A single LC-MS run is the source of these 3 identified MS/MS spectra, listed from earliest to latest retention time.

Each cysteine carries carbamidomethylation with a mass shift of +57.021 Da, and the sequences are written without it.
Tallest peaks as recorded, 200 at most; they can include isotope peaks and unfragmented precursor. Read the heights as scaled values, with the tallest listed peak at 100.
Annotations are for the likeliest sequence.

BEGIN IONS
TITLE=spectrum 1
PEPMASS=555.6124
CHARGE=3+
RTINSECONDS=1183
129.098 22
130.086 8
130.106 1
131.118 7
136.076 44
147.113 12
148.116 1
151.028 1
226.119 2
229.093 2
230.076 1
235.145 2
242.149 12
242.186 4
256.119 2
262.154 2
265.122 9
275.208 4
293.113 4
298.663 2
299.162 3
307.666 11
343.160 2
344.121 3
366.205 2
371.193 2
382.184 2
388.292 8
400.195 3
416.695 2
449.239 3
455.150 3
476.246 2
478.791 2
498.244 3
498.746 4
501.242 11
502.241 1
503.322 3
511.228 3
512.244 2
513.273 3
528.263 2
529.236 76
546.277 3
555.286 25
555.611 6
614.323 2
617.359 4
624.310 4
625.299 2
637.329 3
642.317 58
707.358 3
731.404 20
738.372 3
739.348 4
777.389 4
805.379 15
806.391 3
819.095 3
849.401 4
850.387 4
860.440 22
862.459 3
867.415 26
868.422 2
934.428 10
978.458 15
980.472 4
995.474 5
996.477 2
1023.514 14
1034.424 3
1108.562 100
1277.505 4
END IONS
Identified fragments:
147.11,y1+ +K
275.21,y2+ +K
388.29,y3+ +L
503.32,y4+ +D
617.36,y5+ +N
731.40,y6+ +N
366.21,y6++
860.44,y7+ +E
1023.51,y8+ +Y
400.20,b3+ +ERN
529.24,b4+ +E
265.12,b4++
642.32,b5+ +I
805.38,b6+ +Y
934.43,b7+ +E
130.09,y1-NH3+
382.18,b3-H2O+
511.23,b4-H2O+
256.12,b4-H2O++
624.31,b5-H2O+
625.30,b5-NH3+
501.24,a4+
614.32,a5+
777.39,a6+
555.61,prec+++
229.09,int(NN)
230.08,int(ND)
242.19,int(LK)
293.11,int(YE)
343.16,int(NDL)
344.12,int(NND)
136.08,immonium Y
148.12,y1+ M+1
502.24,a4+ M+1
Candidates, best first:
- ERNEIYENNDLKK (prob. 0.99)

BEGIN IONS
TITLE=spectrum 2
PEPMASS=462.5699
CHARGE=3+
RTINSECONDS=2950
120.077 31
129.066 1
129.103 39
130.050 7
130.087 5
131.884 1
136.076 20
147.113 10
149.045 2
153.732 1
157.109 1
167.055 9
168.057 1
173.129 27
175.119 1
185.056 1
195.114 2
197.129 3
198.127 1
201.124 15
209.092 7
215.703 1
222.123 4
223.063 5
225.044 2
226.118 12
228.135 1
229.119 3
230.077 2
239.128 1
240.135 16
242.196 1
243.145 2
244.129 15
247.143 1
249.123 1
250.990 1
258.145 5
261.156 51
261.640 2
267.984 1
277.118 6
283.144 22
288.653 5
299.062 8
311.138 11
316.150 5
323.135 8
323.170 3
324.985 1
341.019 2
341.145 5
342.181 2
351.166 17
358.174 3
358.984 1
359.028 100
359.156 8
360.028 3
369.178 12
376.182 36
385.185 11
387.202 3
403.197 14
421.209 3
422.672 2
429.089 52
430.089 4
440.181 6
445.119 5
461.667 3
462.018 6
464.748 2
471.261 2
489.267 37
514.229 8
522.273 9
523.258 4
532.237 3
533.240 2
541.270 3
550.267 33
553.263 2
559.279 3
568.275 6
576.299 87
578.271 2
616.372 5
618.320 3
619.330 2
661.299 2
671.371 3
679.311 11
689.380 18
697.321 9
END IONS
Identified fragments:
147.11,y1+ +K
261.16,y2+ +N
376.18,y3+ +D
489.27,y4+ +L
576.30,y5+ +S
288.65,y5++
689.38,y6+ +L
258.15,b2+ +EK
421.21,b3+ +Y
568.28,b4+ +F
697.32,b5+ +E
129.10,y1-H2O+
130.09,y1-NH3+
243.15,y2-H2O+
244.13,y2-NH3+
358.17,y3-H2O+
359.16,y3-NH3+
471.26,y4-H2O+
671.37,y6-H2O+
240.14,b2-H2O+
403.20,b3-H2O+
550.27,b4-H2O+
679.31,b5-H2O+
173.13,int(LS-CO)
201.12,int(LS)
229.12,int(LD)
230.08,int(DN)
249.12,int(FE-CO)
277.12,int(FE)
283.14,int(YF-CO)
311.14,int(YF)
316.15,int(SLD)
440.18,int(YFE)
553.26,int(YFEL)
136.08,immonium Y
Candidates, best first:
- EKYFELSLDNK (prob. 0.99)

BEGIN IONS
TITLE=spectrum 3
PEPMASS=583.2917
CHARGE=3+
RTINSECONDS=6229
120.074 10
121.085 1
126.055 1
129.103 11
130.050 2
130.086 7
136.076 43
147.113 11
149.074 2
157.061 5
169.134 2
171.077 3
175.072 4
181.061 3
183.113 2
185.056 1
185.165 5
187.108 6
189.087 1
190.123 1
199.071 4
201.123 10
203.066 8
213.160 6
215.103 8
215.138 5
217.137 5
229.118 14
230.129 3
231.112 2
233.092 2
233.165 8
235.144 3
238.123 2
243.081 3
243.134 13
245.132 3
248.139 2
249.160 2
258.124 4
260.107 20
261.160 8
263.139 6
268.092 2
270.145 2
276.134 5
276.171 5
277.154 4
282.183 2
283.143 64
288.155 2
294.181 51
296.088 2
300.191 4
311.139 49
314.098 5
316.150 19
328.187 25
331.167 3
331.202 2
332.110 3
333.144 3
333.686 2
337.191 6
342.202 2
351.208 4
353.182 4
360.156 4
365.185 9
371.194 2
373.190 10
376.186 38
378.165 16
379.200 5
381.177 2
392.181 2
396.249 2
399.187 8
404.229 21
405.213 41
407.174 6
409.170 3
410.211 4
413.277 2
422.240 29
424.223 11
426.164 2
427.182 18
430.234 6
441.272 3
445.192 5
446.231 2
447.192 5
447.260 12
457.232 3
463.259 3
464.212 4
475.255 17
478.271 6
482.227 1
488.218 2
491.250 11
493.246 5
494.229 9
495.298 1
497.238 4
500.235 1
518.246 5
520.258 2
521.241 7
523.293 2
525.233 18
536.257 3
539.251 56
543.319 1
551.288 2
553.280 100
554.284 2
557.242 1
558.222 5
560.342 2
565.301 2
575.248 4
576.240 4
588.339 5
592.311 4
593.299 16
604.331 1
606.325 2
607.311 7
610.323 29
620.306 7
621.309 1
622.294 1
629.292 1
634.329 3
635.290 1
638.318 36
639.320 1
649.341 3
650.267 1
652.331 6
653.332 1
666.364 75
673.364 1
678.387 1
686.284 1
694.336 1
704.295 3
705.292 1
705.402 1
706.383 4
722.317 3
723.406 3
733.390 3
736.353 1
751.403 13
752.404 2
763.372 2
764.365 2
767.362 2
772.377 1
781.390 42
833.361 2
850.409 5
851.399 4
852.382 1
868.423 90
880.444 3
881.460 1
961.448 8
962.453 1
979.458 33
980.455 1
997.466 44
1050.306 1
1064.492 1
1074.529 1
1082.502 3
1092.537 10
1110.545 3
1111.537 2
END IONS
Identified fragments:
147.11,y1+ +K
294.18,y2+ +F
422.24,y3+ +Q
553.28,y4+ +M
666.36,y5+ +L
333.69,y5++
781.39,y6+ +D
868.42,y7+ +S
997.47,y8+ +E
1110.55,y9+ +L
311.14,b2+ +YF
424.22,b3+ +L
539.25,b4+ +D
638.32,b5+ +V
751.40,b6+ +L
880.44,b7+ +E
1082.50,b9+ +SD
129.10,y1-H2O+
130.09,y1-NH3+
276.17,y2-H2O+
277.15,y2-NH3+
404.23,y3-H2O+
405.21,y3-NH3+
536.26,y4-NH3+
649.34,y5-NH3+
764.37,y6-NH3+
850.41,y7-H2O+
851.40,y7-NH3+
979.46,y8-H2O+
1092.54,y9-H2O+
521.24,b4-H2O+
620.31,b5-H2O+
733.39,b6-H2O+
1064.49,b9-H2O+
283.14,a2+
610.32,a5+
723.41,a6+
175.07,int(SD-CO)
185.06,int(SD-H2O)
185.17,int(VL-CO)
187.11,int(DV-CO)
201.12,int(LD-CO)
203.07,int(SD)
213.16,int(VL)
215.10,int(DV)
215.14,int(LE-CO)
217.14,int(LM-CO)
229.12,int(LD)
233.17,int(FL-CO)
243.13,int(LE)
245.13,int(LM)
248.14,int(QF-CO)
260.11,int(MQ)
261.16,int(FL)
276.13,int(QF)
314.10,int(ESD-H2O)
316.15,int(SDL)
328.19,int(LDV)
332.11,int(ESD)
342.20,int(VLE)
360.16,int(DLM)
373.19,int(LMQ)
376.19,int(FLD)
407.17,int(MQF)
441.27,int(LDVL)
445.19,int(LESD)
447.19,int(SDLM)
457.23,int(DVLE)
475.26,int(FLDV)
488.22,int(DLMQ)
520.26,int(LMQF)
136.08,immonium Y
554.28,y4+ M+1
621.31,b5-H2O+ M+1
639.32,b5+ M+1
752.40,b6+ M+1
980.46,y8-H2O+ M+1
Candidates, best first:
- YFLDVLESDLMQFK (prob. 0.99)

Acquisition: This sample is of Plasmodium falciparum 3D7 origin. Saponin-lysed parasites; YnMyr-labelled proteins clicked to AzTB biotin, neutravidin-enriched, reduced, alkylated, on-bead trypsin digested, StageTip desalted; nanoLC C18 50 cm, Q Exactive DDA HCD, label-free quantification. Sample details: strain: 3D7; material: schizont-stage parasites (saponin-lysed infected erythrocytes); treatment: vehicle (DMSO); time: 11 hours labelling, 34 to 45 hours post-invasion; medium: RPMI 1640 with Albumax II; extract: YnMyr-labelled proteins, neutravidin enriched. The proteins had been digested by trypsin. Instrument | Q Exactive.